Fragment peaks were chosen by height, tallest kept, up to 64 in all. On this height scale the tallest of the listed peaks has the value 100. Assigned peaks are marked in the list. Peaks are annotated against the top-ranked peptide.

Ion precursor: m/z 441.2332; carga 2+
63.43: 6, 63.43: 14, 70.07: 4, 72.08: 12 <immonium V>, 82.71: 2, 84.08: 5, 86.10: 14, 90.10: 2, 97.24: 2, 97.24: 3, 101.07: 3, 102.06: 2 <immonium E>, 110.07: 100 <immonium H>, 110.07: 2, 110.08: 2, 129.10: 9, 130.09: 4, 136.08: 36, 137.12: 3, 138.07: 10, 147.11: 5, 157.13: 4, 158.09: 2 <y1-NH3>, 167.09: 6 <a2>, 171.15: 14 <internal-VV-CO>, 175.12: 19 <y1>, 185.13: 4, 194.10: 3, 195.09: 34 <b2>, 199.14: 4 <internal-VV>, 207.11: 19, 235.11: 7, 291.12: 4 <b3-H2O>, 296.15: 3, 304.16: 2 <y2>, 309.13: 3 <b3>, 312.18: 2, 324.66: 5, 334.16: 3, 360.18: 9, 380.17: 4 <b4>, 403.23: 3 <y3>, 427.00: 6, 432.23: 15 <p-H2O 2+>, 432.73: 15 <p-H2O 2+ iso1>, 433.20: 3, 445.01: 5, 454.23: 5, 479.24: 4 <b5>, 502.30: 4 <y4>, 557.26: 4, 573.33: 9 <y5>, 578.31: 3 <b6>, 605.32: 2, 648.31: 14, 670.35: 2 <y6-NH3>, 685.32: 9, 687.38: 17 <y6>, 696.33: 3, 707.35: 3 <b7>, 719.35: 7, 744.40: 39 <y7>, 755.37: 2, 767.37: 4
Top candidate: HGNAVVER
Probability: 99%
Modifications: none
Formula: C36H60N14O12
Calculated mass: 880.4515 Da
Error: +0.4 ppm
Cleavages seen: 7 of 7
Protein match: Complex I assembly factor Egm, mitochondrial (Egm, Q5U117)
Position in protein: 537-544

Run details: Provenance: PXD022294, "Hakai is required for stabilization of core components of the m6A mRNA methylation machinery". Organism(s): Drosophila melanogaster. Recorded for this sample: strain: S2R+; material: cells; silac mix: Hakai knockdown (heavy) vs lacZ control knockdown (light), forward. The protease used was trypsin. Mass spectrometer: Q Exactive Plus. Fragmentation method: HCD.